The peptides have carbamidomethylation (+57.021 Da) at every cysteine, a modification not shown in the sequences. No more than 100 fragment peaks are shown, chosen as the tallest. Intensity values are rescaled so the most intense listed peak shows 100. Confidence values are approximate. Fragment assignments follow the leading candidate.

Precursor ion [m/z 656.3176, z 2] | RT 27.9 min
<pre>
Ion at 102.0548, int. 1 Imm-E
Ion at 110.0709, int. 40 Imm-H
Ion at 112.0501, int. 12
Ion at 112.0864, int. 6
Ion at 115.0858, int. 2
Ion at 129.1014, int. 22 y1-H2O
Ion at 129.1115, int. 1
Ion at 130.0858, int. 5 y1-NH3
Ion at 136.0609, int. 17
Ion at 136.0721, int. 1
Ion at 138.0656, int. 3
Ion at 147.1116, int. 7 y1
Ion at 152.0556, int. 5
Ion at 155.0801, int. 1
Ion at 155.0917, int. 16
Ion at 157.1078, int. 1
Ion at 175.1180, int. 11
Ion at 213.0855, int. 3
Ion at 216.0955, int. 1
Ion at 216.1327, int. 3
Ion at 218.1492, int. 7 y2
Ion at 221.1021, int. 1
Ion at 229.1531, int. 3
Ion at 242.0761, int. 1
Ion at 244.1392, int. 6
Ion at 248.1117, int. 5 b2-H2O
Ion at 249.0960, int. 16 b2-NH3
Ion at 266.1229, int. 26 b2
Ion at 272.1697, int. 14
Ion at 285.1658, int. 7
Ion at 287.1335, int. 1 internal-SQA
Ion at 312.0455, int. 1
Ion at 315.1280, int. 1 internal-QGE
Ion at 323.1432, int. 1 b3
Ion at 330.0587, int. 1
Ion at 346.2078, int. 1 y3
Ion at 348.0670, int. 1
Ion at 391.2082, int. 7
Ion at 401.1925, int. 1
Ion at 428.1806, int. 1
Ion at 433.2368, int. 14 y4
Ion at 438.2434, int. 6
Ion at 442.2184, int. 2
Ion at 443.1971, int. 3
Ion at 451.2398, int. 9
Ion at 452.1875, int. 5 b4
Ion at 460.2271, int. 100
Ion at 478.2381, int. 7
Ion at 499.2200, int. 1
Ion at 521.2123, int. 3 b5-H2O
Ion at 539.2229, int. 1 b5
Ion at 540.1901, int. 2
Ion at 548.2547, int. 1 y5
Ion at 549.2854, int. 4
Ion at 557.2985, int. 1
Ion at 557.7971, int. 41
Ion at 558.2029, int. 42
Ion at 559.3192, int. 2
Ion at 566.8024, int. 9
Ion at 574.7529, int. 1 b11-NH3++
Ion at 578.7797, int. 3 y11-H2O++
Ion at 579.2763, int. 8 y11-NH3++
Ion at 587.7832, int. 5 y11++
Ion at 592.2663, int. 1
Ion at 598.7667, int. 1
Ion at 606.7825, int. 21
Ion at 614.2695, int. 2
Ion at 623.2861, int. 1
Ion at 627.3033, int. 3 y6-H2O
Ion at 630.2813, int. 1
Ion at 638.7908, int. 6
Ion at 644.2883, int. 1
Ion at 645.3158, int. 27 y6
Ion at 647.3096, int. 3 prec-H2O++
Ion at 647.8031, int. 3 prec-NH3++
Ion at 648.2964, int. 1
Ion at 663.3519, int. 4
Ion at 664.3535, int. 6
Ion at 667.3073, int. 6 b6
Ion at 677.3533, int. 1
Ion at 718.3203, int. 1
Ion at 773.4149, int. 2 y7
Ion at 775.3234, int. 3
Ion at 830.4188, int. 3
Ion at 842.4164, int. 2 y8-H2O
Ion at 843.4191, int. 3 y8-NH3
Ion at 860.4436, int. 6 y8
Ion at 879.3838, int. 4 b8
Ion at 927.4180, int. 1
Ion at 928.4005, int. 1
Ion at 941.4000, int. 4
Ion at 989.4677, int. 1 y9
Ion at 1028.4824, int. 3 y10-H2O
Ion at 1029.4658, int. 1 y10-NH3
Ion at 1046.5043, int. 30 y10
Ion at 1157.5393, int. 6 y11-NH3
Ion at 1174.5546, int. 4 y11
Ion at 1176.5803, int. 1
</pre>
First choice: HQGESKPDSQAK - 99%
Modified residues: none
Chemical formula: C53H86N18O21
Monoisotopic mass: 1310.6215 Da
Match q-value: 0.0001
Source protein: Transcription elongation factor A like 3 (Tceal6, M0RBL8)
Position in protein: 76-87
Precursor neutral mass: 1310.621 Da

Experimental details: Species listed for the study: Macaca mulatta and Rattus norvegicus. For digestion, trypsin was used. Data were collected on Q Exactive.